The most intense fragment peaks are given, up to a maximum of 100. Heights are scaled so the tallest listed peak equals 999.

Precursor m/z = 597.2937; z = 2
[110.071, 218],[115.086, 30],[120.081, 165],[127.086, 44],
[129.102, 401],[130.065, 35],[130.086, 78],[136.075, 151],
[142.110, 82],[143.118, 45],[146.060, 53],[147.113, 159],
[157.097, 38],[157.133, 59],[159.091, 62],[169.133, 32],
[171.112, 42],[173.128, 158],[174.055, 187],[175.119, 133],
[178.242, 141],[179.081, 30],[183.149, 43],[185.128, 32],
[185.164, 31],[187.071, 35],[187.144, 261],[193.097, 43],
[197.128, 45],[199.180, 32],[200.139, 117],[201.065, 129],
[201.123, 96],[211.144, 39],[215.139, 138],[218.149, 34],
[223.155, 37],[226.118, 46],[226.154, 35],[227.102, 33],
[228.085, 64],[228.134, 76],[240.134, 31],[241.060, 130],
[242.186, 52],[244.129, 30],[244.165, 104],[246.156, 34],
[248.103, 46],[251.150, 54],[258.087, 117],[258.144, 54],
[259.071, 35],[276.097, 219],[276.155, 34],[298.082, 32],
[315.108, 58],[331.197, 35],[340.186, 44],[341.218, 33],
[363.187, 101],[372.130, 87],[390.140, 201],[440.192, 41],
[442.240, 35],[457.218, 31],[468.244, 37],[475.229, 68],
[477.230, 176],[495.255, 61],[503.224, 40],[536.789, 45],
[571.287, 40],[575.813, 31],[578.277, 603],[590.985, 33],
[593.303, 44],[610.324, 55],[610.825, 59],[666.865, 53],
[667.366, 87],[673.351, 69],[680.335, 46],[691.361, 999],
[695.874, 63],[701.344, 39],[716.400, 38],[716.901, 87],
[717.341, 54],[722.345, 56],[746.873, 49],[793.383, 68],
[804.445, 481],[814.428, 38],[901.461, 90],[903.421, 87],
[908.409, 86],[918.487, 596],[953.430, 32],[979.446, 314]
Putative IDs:
* GW(diox)NILTNSEK (0.90)
Theoretical neutral mass: 1192.5724 Da
Precursor error: +0.4 ppm
Intensity explained: 53%
Cleavages seen: 8 of 9
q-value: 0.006
Taxon: Homo sapiens
Precursor neutral mass: 1192.573 Da
Stretches of unproven order: G1-W2
Assignments: 129.10 = y1-H2O, 130.09 = y1-NH3, 147.11 = y1, 159.09 = immonium W, 187.14 = internal LT-CO, 197.13 = internal LT-H2O, 200.14 = internal NI-CO, 215.14 = internal LT, 228.13 = internal NI, 248.10 = a2, 258.09 = b2-H2O, 258.14 = y2-H2O, 276.10 = b2, 276.16 = y2, 341.22 = internal NIL, 363.19 = y3, 372.13 = b3-H2O, 390.14 = b3, 475.23 = a4, 477.23 = y4, 503.22 = b4, 578.28 = y5, 673.35 = y6-H2O, 691.36 = y6, 804.45 = y7, 901.46 = y8-NH3, 918.49 = y8

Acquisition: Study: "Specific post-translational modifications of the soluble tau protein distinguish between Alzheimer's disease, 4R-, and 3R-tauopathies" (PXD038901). The sample was prepared from Homo sapiens. Sarkosyl fractionation of cortex; soluble tau immunoprecipitated (HJ8.7), insoluble pellet urea-solubilised; trypsin digestion; nanoLC C18, Orbitrap Fusion Lumos, DDA HCD for PTMs and SureQuant PRM with AQUA peptides for isoforms. Experimental condition: material: post mortem brain cortex. The peptides come from proteins digested with trypsin. Instrument: Orbitrap Fusion Lumos, HCD.